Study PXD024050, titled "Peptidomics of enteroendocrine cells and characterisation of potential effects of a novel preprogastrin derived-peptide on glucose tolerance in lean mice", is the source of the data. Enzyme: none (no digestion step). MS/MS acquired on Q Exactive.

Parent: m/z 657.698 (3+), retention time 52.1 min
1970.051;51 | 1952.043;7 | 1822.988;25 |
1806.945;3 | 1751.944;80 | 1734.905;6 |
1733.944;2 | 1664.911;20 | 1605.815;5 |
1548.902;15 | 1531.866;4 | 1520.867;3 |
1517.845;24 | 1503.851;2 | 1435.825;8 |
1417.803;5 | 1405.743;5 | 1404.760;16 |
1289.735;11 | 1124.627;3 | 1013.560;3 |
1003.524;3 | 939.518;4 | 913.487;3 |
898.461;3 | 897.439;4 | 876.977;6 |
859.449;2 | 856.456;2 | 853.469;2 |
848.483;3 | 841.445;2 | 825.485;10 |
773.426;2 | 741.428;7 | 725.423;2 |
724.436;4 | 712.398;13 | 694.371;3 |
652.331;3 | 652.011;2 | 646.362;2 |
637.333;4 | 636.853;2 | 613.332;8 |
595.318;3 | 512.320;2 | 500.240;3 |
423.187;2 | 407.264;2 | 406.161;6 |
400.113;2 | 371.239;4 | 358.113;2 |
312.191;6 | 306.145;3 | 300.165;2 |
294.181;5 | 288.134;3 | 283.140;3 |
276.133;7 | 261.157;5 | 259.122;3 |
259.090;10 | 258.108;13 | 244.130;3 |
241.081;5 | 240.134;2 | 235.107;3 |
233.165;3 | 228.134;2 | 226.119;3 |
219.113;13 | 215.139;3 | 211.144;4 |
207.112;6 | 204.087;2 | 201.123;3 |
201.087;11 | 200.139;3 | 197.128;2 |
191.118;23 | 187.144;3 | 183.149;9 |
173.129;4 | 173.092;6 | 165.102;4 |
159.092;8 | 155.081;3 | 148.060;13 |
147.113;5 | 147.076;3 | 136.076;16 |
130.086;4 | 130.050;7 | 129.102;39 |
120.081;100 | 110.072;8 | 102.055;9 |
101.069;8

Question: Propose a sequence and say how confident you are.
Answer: AENGKLVINGKPITIFQE, 90%

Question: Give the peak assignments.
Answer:
148.060: y1
423.187: y3
201.087: b2
500.240: b5
613.332: b6
712.398: b7
825.485: b8
939.518: b9
1124.627: b11
1435.825: b14
1548.902: b15
848.483: b16++
130.050: y1-H2O
258.108: y2-H2O
259.090: y2-NH3
406.161: y3-NH3
595.318: b6-H2O
1417.803: b14-H2O
1531.866: b15-NH3
173.092: a2
294.181: int PIT-H2O
300.165: int NGK
312.191: int PIT
102.055: Imm-E
120.081: Imm-F